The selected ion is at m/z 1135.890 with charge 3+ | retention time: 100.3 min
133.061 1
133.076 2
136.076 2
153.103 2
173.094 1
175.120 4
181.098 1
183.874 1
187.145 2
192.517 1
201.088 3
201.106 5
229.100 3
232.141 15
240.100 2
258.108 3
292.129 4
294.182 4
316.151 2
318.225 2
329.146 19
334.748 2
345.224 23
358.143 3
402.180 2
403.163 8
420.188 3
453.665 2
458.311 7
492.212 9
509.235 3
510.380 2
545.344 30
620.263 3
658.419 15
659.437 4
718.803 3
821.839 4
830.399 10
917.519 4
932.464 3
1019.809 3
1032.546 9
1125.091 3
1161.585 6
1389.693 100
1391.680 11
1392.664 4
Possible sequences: {"AEQYQPLTASVSLQNSLDAPMEDC[Carbamidomethyl]VISILGR": "confident"}
Modified residues: carbamidomethylation on C24; Calculated mass: 3404.6592 Da; Neutral mass: 3404.648 Da; Residues whose order the peaks leave open: A1-E2, P6-L7, T8-A19, P20-M21, C24-V25
Peak assignments: Imm-Y (136.076), a2 (173.094), y1 (175.120), b2 (201.088), internal PM-CO (201.106), internal PM (229.100), y2 (232.141), internal EQ-H2O (240.100), internal EQ (258.108), internal QY (292.129), internal SLD (316.151), b3 (329.146), y3 (345.224), internal PME (358.143), internal QYQ (420.188), y4 (458.311), b4 (492.212), y5 (545.344), b5 (620.263), y6 (658.419), b7 (830.399), y8 (917.519), y9 (1032.546), y10 (1161.585), y12 (1389.693)

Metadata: The proteins were cleaved with trypsin. Instrument of acquisition: Q Exactive.